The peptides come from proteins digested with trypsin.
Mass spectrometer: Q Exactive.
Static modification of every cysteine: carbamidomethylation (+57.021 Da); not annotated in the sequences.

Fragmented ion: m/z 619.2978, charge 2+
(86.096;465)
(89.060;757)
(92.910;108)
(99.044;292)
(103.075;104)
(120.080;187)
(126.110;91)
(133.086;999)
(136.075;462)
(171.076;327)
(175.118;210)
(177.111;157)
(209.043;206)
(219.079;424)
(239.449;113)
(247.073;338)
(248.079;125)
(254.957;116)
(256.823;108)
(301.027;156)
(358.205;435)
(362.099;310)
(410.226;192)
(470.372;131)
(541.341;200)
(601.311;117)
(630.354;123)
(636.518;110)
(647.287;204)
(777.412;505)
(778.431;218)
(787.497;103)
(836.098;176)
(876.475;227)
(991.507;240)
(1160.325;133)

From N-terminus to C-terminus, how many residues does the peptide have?
Residue count: 10.

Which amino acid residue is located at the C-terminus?
Arginine, R.

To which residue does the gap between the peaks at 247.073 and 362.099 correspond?
A difference of 115.026 is observed; it matches aspartate (D), residue mass 115.027.

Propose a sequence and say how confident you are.
DMDVFQDLVR
Reliability: 0.90

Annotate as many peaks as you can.
777.412 is y6+ | 86.096 is imm(L/I) | 219.079 is a2+ | 247.073 is b2+ | 362.099 is b3+ | 991.507 is y8+ | 876.475 is y7+ | 175.118 is y1+ | 120.080 is imm(F) | 630.354 is y5+

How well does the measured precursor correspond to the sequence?
m/z (calc) = 619.2977; error = +0.1 ppm.

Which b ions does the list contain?
b2 and b3.

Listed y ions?
y1, y5, y6, y7 and y8.